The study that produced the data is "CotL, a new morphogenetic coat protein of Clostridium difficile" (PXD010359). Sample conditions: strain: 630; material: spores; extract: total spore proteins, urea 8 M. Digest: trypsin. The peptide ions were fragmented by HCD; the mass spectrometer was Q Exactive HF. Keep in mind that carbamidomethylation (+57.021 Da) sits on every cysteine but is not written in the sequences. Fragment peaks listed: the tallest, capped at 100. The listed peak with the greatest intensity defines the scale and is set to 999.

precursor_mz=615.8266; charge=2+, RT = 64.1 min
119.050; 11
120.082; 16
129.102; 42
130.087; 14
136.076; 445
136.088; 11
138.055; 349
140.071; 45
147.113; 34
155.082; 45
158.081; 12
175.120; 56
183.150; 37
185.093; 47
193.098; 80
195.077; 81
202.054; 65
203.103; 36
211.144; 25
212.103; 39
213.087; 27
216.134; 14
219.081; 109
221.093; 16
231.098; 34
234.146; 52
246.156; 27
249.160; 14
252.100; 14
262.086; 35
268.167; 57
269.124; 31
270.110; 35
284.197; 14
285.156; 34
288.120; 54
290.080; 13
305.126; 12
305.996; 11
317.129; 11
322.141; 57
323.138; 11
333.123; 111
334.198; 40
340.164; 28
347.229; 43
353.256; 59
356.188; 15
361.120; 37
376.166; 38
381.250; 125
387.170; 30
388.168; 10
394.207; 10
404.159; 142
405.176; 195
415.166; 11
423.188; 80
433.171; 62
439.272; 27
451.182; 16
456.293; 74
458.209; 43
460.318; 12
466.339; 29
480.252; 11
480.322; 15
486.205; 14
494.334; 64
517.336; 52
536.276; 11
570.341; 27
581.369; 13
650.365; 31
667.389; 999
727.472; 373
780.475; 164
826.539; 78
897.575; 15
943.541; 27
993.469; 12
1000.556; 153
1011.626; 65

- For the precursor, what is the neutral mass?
  M = (m/z − 1.00728) × 2 = 1229.639 Da.

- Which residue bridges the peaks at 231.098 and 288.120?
  The spacing comes out at 57.022. That corresponds to glycine (G), residue mass 57.021.

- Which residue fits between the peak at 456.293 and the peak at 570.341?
  Peak-to-peak difference 114.048; matches asparagine (N), residue mass 114.043.

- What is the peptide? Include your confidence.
  ETGYIPNPLAR
Reliability: 99%
Not ruled out: none

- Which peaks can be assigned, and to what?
  136.076 -> immonium Y, 175.120 -> y1, 183.150 -> IP-CO internal, 193.098 -> GY-CO internal, 203.103 -> a2, 211.144 -> IP internal, 212.103 -> PN internal, 213.087 -> b2-H2O, 221.093 -> GY internal, 231.098 -> b2, 246.156 -> y2, 270.110 -> b3-H2O, 288.120 -> b3, 322.141 -> TGY internal, 334.198 -> y6^2+, 423.188 -> a4, 433.171 -> b4-H2O, 439.272 -> y4-NH3, 451.182 -> b4, 456.293 -> y4, 570.341 -> y5, 650.365 -> y6-NH3, 667.389 -> y6, 780.475 -> y7, 943.541 -> y8, 1000.556 -> y9
Likely also present: AM[Oxidation]NAVPIGLISK (2+, m/z 615.35): 147.113 -> y1, 219.081 -> b2, 234.146 -> y2, 333.123 -> b3, 347.229 -> y3, 404.159 -> b4, 517.336 -> y5, 727.472 -> y7, 826.539 -> y8, 897.575 -> y9, 1011.626 -> y10